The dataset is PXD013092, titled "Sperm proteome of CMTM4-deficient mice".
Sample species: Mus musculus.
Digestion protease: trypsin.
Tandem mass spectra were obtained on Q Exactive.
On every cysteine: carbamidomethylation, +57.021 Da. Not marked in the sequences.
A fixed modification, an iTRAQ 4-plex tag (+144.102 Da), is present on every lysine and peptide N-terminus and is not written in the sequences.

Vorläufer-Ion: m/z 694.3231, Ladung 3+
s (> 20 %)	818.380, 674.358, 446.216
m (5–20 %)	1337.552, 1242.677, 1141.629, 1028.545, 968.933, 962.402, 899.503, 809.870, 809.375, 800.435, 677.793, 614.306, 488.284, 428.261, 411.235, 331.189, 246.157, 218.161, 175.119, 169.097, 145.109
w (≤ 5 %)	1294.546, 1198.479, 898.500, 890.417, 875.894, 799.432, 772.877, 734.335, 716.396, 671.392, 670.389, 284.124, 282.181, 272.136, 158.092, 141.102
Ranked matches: {"WDPAIPSCQADSGLQNR with a sodium ion in place of a proton (+21.982 Da) (unlocalised)": "40%"}
Precursor neutral mass: 2079.947 Da
Peaks accounted for: 141.10 int PA-CO | 145.11 cleaved tag | 158.09 y1-NH3 | 169.10 int PA | 175.12 y1 | 272.14 y2-NH3 | 282.18 int PAI | 284.12 int DPA | 331.19 b1 | 446.22 b2 | 614.31 b4 | 674.36 y6 | 677.79 y12 2+ | 734.34 y13 2+ | 809.38 y15-H2O 2+ | 809.87 y15-NH3 2+ | 818.38 y15 2+ | 875.89 y16 2+ | 1337.55 y12-NH3